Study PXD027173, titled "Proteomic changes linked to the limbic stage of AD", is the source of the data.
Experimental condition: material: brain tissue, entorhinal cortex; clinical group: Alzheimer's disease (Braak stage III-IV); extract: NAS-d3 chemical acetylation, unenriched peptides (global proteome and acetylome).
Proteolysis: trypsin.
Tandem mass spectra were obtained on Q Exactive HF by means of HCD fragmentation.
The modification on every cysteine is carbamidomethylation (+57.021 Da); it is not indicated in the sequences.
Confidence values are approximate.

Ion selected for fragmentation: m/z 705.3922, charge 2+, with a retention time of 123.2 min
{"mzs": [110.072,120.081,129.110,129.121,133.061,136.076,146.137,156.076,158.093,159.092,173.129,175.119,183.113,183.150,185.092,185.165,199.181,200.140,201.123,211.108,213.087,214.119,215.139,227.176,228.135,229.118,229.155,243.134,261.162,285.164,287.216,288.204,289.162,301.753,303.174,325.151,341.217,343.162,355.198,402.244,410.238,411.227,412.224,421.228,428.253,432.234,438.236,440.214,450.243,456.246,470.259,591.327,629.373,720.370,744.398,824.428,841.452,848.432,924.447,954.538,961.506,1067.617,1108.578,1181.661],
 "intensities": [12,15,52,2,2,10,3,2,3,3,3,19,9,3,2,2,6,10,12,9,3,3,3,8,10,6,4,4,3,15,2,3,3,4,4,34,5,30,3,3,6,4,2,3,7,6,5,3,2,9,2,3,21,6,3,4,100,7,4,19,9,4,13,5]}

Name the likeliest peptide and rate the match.
EVNLLPDNLLNR
How sure: high

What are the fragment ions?
y1-NH3 158.093, y1 175.119, int(PD-CO) 185.092, int(LL-CO) 199.181, int(NL-CO) 200.140, a2 201.123, b2-H2O 211.108, int(PD) 213.087, int(VN) 214.119, int(LL) 227.176, int(NL) 228.135, b2 229.118, y2 289.162, b3-H2O 325.151, int(NLL) 341.217, b3 343.162, y3 402.244, y7-H2O²⁺ 412.224, y7²⁺ 421.228, a4 428.253, b4-H2O 438.236, int(LPDN) 440.214, b4 456.246, y5 629.373, y6 744.398, y7-NH3 824.428, y7 841.452, y8 954.538, y9 1067.617, y10 1181.661

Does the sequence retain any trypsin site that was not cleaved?
There are none.

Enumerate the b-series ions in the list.
b2, b3 and b4.

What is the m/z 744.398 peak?
The ion y6 accounts for m/z 744.398: the last 6 residues (DNLLNR), charge 1+.